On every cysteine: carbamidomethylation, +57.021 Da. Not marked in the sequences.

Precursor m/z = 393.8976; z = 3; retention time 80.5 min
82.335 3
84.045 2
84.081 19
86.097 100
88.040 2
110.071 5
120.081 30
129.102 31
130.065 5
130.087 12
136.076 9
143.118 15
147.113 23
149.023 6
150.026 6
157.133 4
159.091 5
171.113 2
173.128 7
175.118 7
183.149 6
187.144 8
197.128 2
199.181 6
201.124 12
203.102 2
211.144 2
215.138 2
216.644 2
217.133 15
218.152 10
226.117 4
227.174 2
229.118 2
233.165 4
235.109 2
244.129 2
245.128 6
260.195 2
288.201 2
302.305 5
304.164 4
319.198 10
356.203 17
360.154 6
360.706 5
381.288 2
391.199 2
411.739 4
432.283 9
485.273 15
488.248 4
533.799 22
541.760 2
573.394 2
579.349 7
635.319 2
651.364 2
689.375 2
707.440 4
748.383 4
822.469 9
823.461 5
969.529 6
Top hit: LPFDKFLTAK (confidence 50%) or LPFDKFITAK (confidence 50%)
Assigned peaks for the leading candidate:
86.097,imm. L/I
129.102,y1-H2O
120.081,imm. F
147.113,y1
533.799,y9++
84.081,imm. K-NH3
356.203,y9+++
217.133,internal-PF-CO
485.273,y8++
201.124,y2-NH3
130.087,y1-NH3
319.198,y3
218.152,y2
822.469,y7
432.283,y4
187.144,internal-LT-CO
579.349,y5
245.128,internal-PF
183.149,a2
360.154,internal-PFD
969.529,y8
707.440,y6
488.248,internal-PFDK
411.739,y7++
211.144,b2
197.128,internal-LT-H2O
244.129,internal-DK
88.040,imm. D
215.138,internal-LT
635.319,internal-PFDKF
216.644,y4++
391.199,internal-FDK

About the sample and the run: enzyme=trypsin.